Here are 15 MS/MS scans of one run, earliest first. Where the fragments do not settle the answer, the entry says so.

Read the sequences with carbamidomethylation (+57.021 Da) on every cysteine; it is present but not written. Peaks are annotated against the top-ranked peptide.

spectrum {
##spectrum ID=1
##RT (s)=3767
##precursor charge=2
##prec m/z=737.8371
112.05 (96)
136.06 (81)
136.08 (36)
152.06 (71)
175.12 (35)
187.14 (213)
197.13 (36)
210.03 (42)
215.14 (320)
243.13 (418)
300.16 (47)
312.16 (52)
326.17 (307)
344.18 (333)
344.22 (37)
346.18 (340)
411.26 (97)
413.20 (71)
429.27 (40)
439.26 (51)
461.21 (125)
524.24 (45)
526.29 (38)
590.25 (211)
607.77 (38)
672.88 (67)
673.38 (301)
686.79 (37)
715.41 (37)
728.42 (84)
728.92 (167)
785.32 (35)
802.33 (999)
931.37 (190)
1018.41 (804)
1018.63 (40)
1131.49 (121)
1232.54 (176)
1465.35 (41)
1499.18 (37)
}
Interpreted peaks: 175.12 (y1 +R) | 346.18 (y3 +GN) | 461.21 (y4 +N[Deamidated]) | 590.25 (y5 +E) | 802.33 (y7 +PD) | 931.37 (y8 +E) | 1018.41 (y9 +S) | 1131.49 (y10 +I) | 1232.54 (y11 +T) | 243.13 (b2 +LE) | 344.18 (b3 +T) | 607.77 (y11-H2O++) | 326.17 (b3-H2O) | 439.26 (b4-H2O) | 526.29 (b5-H2O) | 215.14 (a2)
First choice: LETISEPDEN[Deamidated]GNR
Posterior probability: 99%
Taxon: Staphylococcus aureus

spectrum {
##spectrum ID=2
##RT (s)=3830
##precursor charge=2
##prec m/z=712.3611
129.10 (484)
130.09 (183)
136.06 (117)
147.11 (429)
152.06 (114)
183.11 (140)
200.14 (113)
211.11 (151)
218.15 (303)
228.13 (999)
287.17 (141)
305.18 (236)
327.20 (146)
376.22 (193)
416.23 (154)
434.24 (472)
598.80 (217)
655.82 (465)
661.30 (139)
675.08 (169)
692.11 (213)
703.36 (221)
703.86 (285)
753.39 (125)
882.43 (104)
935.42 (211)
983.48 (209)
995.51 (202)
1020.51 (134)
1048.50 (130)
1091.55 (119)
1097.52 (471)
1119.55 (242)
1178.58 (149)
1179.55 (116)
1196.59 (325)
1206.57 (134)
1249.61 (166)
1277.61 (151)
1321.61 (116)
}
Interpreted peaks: 147.11 (y1 +K) | 218.15 (y2 +A) | 305.18 (y3 +S) | 376.22 (y4 +A) | 882.43 (y8) | 983.48 (y9 +T) | 1097.52 (y10 +N) | 1196.59 (y11 +V) | 598.80 (y11++) | 655.82 (y12++ +N) | 228.13 (b2 +IN) | 327.20 (b3 +V) | 935.42 (b8) | 1048.50 (b9 +I) | 1119.55 (b10 +A) | 1206.57 (b11 +S) | 1277.61 (b12 +A) | 129.10 (y1-H2O) | 130.09 (y1-NH3) | 287.17 (y3-H2O) | 1178.58 (y11-H2O) | 1179.55 (y11-NH3) | 211.11 (b2-NH3) | 200.14 (a2) | 1020.51 (a9) | 1091.55 (a10) | 1249.61 (a12) | 703.36 (p-H2O++) | 703.86 (p-NH3++)
First choice: INVNTENQIASAK and a sodium ion in place of a proton (+21.982 Da), position not fixed by the fragments
Posterior probability: 90%
Taxon: Staphylococcus aureus

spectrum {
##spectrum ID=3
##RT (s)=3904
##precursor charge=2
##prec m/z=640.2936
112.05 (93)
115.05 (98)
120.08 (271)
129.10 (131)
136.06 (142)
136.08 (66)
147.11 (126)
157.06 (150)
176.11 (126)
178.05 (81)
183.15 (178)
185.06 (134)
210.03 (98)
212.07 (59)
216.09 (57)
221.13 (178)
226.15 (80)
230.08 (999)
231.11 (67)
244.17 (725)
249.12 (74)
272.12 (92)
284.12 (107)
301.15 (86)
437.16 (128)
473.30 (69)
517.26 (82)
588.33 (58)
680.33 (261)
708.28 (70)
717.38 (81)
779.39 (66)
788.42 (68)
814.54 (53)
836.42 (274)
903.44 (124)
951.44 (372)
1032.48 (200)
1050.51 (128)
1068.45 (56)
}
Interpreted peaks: 147.11 (y1 +K) | 244.17 (y2 +P) | 517.26 (y5 +SAD) | 680.33 (y6 +Y) | 836.42 (y8 +GV) | 951.44 (y9 +D) | 1050.51 (y10 +V) | 230.08 (b2 +NN[Deamidated]) | 129.10 (y1-H2O) | 226.15 (y2-H2O) | 212.07 (b2-H2O) | 301.15 (a3) | 272.12 (internal VDG) | 284.12 (internal ADP) | 437.16 (internal YSAD) | 136.08 (imm Y)
First choice: NN[Deamidated]VDGVYSADPK
Posterior probability: 65%
Other candidates: N[Deamidated]NVDGVYSADPK 35%
The peaks do not settle the modification site.
Taxon: Staphylococcus aureus

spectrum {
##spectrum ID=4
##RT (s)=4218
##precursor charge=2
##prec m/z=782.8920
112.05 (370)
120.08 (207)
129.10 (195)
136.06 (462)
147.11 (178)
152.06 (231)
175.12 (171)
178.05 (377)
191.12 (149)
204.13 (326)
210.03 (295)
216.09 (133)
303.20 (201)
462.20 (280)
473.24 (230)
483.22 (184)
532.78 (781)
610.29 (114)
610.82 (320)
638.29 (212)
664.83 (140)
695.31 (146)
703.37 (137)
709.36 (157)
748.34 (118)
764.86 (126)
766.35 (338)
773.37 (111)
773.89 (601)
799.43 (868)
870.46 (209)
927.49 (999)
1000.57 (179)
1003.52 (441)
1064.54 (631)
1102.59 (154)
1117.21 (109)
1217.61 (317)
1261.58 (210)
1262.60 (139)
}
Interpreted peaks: 147.11 (y1 +K) | 204.13 (y2 +G) | 303.20 (y3 +V) | 703.37 (y6 +RDE) | 1003.52 (y9 +TQA) | 1102.59 (y10 +V) | 1217.61 (y11 +D) | 462.20 (b4) | 1261.58 (b11) | 129.10 (y1-H2O) | 664.83 (y12-NH3++) | 191.12 (a2) | 773.89 (p-NH3++) | 120.08 (imm F)
First choice: FAQDVTQARDEVGK as its M+1 isotope
Posterior probability: 99%

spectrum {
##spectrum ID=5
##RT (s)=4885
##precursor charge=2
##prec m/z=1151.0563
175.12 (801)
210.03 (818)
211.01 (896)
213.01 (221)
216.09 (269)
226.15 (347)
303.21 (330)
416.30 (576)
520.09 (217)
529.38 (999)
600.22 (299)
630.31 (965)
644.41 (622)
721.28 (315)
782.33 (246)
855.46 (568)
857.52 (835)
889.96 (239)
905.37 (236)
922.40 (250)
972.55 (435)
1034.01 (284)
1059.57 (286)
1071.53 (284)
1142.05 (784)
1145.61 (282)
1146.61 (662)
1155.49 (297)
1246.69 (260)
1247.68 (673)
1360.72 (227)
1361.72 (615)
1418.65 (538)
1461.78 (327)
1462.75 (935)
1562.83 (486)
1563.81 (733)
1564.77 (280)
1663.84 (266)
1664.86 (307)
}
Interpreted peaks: 175.12 (y1 +R) | 303.21 (y2 +K) | 416.30 (y3 +L) | 529.38 (y4 +I) | 644.41 (y5 +D) | 857.52 (y7 +NV) | 972.55 (y8 +N[Deamidated]) | 1059.57 (y9 +S) | 1146.61 (y10 +S) | 1247.68 (y11 +T) | 1361.72 (y12 +N) | 1462.75 (y13 +T) | 1563.81 (y14 +T) | 1664.86 (y15 +T) | 889.96 (y16++ +N) | 1034.01 (y19++ +SSN) | 1155.49 (b11) | 721.28 (b7-NH3) | 922.40 (b9-H2O) | 1142.05 (p-H2O++)
First choice: SFSSNNTTTNTSSN[Deamidated]NVDILKR
Posterior probability: 98%
Taxon: Staphylococcus aureus

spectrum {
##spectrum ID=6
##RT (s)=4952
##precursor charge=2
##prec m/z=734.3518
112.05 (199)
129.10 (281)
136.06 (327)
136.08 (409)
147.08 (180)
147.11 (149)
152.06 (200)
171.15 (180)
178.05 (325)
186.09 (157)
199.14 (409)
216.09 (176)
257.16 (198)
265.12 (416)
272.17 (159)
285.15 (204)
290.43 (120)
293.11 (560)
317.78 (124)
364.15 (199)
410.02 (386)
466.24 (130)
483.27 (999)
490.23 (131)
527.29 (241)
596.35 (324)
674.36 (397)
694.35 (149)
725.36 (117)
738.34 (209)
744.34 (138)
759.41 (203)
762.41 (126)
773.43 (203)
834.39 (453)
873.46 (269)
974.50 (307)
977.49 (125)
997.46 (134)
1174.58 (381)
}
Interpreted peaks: 272.17 (y2 +PR) | 483.27 (y4 +PN) | 596.35 (y5 +I) | 759.41 (y6 +Y) | 873.46 (y7 +N) | 974.50 (y8 +T) | 1174.58 (y10 +AE) | 293.11 (b2 +YE) | 364.15 (b3 +A) | 466.24 (y4-NH3) | 265.12 (a2) | 136.08 (imm Y)
First choice: YEAETNYIPNPR as its M+1 isotope
Posterior probability: 99%

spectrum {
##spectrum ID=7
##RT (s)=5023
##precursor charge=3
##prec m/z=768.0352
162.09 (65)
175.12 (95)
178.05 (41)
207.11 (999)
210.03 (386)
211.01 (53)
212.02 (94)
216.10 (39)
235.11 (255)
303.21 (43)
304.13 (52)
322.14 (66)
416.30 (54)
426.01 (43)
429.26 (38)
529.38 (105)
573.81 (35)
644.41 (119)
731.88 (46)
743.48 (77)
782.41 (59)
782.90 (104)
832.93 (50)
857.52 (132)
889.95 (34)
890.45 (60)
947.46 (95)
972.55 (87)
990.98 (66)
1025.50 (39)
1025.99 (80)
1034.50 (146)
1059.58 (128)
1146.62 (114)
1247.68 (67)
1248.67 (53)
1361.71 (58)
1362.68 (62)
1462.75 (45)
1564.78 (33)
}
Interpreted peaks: 1564.78 (y13) | 782.90 (y13++)
First choice: MRESSFTLDDFLEQ[Deamidated]LDQVK
Posterior probability: 15%
Other candidates: MRESSFTLDDFLEQLDQVK as its M+1 isotope 10%; MRESSFTLDDFLEQLDQ[Deamidated]VK 10%
The 1 Da shift has two readings: isotope or deamidation.

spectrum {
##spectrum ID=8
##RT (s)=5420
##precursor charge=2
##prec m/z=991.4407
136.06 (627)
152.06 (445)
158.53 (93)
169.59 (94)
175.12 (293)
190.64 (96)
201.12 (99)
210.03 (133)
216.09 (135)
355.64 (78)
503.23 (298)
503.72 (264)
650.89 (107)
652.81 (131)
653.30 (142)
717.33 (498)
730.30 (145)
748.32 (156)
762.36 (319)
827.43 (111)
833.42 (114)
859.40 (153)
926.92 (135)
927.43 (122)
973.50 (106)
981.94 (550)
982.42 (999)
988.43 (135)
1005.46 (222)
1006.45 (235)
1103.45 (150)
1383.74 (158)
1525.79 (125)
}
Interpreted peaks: 175.12 (y1 +R) | 762.36 (y6) | 1005.46 (y8 +EN) | 503.23 (y8++) | 652.81 (y11++ +AID) | 717.33 (y12++ +E) | 748.32 (b7) | 988.43 (y8-NH3) | 1103.45 (y9-NH3) | 730.30 (b7-H2O) | 201.12 (a2) | 981.94 (p-H2O++) | 982.42 (p-NH3++)
First choice: EVFGDEAIDENGEMNRR as its M+1 isotope
Posterior probability: 90%
Taxon: Staphylococcus aureus

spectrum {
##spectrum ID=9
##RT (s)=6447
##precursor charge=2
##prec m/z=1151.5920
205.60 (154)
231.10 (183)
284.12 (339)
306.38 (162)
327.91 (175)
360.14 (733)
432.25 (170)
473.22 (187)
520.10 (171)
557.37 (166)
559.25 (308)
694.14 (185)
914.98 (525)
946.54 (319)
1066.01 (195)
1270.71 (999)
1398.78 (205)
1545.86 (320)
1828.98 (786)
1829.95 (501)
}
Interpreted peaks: 432.25 (y3 +REK) | 946.54 (y8) | 1270.71 (y11 +PQV) | 1398.78 (y12 +Q) | 1545.86 (y13 +F) | 1828.98 (y16 +PAD) | 914.98 (y16++) | 231.10 (b2 +TE) | 360.14 (b3 +E) | 473.22 (b4 +L) | 284.12 (internal PAD) | 559.25 (internal PADFQ)
First choice: TEELPADFQPQVATTQLREK as its M+1 isotope
Posterior probability: 90%
Taxon: Staphylococcus aureus

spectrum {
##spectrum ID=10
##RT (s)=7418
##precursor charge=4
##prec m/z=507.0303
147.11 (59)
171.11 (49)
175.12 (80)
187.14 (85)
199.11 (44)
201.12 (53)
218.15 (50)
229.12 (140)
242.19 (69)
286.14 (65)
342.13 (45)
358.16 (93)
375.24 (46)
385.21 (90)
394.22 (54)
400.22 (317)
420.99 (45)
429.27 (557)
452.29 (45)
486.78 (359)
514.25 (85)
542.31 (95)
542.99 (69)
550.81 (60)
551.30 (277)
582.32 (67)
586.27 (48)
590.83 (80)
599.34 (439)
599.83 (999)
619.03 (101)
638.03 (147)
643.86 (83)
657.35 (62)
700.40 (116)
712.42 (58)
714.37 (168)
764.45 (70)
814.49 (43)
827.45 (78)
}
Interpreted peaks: 175.12 (y1 +R) | 375.24 (y3 +LS) | 429.27 (y7++) | 486.78 (y8++ +N[Deamidated]) | 551.30 (y9++ +E) | 599.83 (y10++ +P) | 400.22 (y10+++) | 657.35 (y11++ +D) | 242.19 (b2 +IK) | 599.34 (b5 +VEE) | 712.42 (b6 +L) | 827.45 (b7 +D) | 542.31 (y9-H2O++) | 590.83 (y10-H2O++) | 452.29 (b4-H2O) | 582.32 (b5-NH3) | 201.12 (internal LS) | 229.12 (internal VE) | 342.13 (internal DPE) | 358.16 (internal VEE)
First choice: IKVEELDPEN[Deamidated]NRVILSR
Posterior probability: 95%
Taxon: Staphylococcus aureus

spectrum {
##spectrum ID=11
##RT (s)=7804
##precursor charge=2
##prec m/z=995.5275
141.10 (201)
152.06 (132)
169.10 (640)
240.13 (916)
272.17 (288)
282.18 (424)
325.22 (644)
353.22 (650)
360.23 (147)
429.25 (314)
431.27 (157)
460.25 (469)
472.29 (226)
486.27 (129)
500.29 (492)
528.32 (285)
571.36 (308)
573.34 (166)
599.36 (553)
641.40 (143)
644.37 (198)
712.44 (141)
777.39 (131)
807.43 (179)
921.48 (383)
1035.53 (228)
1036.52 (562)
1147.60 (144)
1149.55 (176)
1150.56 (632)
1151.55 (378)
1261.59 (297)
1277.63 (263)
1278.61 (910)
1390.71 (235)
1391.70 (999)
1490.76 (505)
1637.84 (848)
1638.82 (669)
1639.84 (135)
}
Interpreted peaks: 272.17 (y2 +PR) | 460.25 (y4 +ST) | 573.34 (y5 +I) | 644.37 (y6 +A) | 807.43 (y7 +Y) | 921.48 (y8 +N) | 1036.52 (y9 +N[Deamidated]) | 1278.61 (y11 +QN) | 1391.70 (y12 +I) | 1490.76 (y13 +V) | 1637.84 (y14 +F) | 169.10 (b2 +AP) | 240.13 (b3 +A) | 353.22 (b4 +I) | 500.29 (b5 +F) | 599.36 (b6 +V) | 712.44 (b7 +I) | 1261.59 (y11-NH3) | 141.10 (a2) | 325.22 (a4) | 472.29 (a5) | 571.36 (a6) | 282.18 (internal PAI) | 360.23 (internal IFV) | 429.25 (internal PAIF) | 431.27 (internal AIFV) | 528.32 (internal PAIFV) | 641.40 (internal PAIFVI)
First choice: APAIFVIQNN[Deamidated]NYAISTPR
Posterior probability: 65%
Other candidates: APAIFVIQN[Deamidated]NNYAISTPR 30%
The peaks do not settle the modification site.
Taxon: Staphylococcus aureus

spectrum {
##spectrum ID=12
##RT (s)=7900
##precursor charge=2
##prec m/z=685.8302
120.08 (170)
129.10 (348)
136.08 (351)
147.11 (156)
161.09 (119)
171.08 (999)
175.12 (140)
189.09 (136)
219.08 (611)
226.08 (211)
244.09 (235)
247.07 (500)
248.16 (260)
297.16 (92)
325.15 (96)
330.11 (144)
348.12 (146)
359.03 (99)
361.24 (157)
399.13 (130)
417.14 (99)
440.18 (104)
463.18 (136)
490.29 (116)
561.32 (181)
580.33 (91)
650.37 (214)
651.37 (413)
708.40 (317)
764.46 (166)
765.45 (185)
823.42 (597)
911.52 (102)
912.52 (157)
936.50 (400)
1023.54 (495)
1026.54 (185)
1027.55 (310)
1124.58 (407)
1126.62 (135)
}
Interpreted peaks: 147.11 (y1 +K) | 248.16 (y2 +T) | 361.24 (y3 +I) | 490.29 (y4 +E) | 561.32 (y5 +A) | 708.40 (y6 +F) | 823.42 (y7 +D) | 936.50 (y8 +L) | 1023.54 (y9 +S) | 1124.58 (y10 +T) | 247.07 (b2 +N[Deamidated]M) | 348.12 (b3 +T) | 129.10 (y1-H2O) | 330.11 (b3-H2O) | 417.14 (b4-H2O) | 219.08 (a2) | 161.09 (internal TS-CO) | 171.08 (internal TS-H2O) | 189.09 (internal TS) | 463.18 (internal DFAE) | 120.08 (imm F)
First choice: N[Deamidated]MTSLDFAEITK
Posterior probability: 98%
Taxon: Staphylococcus aureus

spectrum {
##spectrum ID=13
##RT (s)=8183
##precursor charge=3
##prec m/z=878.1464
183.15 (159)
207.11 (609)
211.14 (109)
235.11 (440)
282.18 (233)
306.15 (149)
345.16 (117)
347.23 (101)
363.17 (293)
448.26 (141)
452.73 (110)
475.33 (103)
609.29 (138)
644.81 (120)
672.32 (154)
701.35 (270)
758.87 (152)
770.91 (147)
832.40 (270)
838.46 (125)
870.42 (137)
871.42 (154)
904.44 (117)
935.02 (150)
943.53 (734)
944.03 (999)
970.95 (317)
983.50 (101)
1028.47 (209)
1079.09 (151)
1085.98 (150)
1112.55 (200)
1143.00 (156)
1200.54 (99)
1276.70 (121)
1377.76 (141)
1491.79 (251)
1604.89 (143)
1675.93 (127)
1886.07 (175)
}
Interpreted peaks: 347.23 (y3 +TVK) | 475.33 (y4 +K) | 1276.70 (y11) | 1377.76 (y12 +T) | 1491.79 (y13 +N) | 1604.89 (y14 +L) | 1675.93 (y15 +A) | 838.46 (y15++) | 1886.07 (y17 +PI) | 943.53 (y17++) | 1079.09 (y20++ +N[Deamidated]GV) | 235.11 (b2 +SF) | 306.15 (b3 +A) | 363.17 (b4 +G) | 935.02 (y17-NH3++) | 345.16 (b4-H2O) | 207.11 (a2) | 183.15 (internal PI-CO) | 211.14 (internal PI) | 282.18 (internal PIA) | 944.03 (y17++ isotope)
First choice: SFAGIN[Deamidated]GVPIALNTTDTEEIIKTVK
Posterior probability: 70%
Other candidates: SFAGINGVPIALNTTDTEEIIKTVK as its M+1 isotope 20%
The 1 Da shift has two readings: isotope or deamidation.

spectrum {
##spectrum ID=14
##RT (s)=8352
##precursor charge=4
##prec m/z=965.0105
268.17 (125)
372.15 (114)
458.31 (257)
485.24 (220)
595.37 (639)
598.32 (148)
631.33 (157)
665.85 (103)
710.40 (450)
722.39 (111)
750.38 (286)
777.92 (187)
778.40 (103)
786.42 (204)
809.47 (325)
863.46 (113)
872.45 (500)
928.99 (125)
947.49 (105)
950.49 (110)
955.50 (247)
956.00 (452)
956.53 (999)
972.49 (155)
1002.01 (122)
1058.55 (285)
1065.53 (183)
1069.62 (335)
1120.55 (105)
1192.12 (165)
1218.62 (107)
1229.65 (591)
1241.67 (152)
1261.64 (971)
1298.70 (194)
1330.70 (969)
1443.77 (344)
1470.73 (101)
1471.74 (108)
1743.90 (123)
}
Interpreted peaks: 750.38 (y6) | 863.46 (y7 +L) | 950.49 (y8 +S) | 1065.53 (y9 +D) | 1261.64 (y11 +PV) | 631.33 (y11++) | 1002.01 (b19++) | 1058.55 (b20++ +L) | 1192.12 (b23++ +PIG) | 1241.67 (b24++ +V) | 268.17 (internal PIG) | 372.15 (internal EQN)
First choice: LVANKGRGYALAEQNNTSDLPIGVIPVDSLYSPVER as its M+1 isotope
Posterior probability: 90%
Taxon: Staphylococcus aureus

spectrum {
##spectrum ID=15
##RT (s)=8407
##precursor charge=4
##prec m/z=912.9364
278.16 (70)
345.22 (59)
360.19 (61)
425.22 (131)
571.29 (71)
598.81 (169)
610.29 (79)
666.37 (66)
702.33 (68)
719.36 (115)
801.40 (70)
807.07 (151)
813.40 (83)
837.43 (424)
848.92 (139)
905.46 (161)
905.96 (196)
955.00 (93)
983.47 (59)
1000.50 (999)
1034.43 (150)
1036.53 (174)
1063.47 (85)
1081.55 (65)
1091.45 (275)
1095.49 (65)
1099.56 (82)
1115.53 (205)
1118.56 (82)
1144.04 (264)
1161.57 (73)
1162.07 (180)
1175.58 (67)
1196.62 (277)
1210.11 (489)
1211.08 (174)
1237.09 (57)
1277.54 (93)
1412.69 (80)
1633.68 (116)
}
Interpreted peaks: 278.16 (y2 +MK) | 425.22 (y3 +F) | 666.37 (y5 +QL) | 837.43 (y7 +GN) | 1000.50 (y8 +Y) | 1099.56 (y9 +V) | 1196.62 (y10 +P) | 598.81 (y10++) | 1115.53 (y18++) | 1144.04 (y19++ +G) | 1237.09 (y20++ +W) | 719.36 (b6) | 983.47 (y8-NH3) | 571.29 (b5-NH3) | 702.33 (b6-NH3) | 801.40 (b7-NH3)
First choice: VIFNNMVNQNWGPYDRDSWNPVYGNQLFMK as its M+2 isotope
Posterior probability: 85%

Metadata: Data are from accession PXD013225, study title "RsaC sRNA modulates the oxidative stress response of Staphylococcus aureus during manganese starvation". Source organism: Staphylococcus aureus. Sample conditions: material: cytoplasmic proteins; method: label-free nanoLC-MS/MS. Peptides were produced with trypsin as the protease.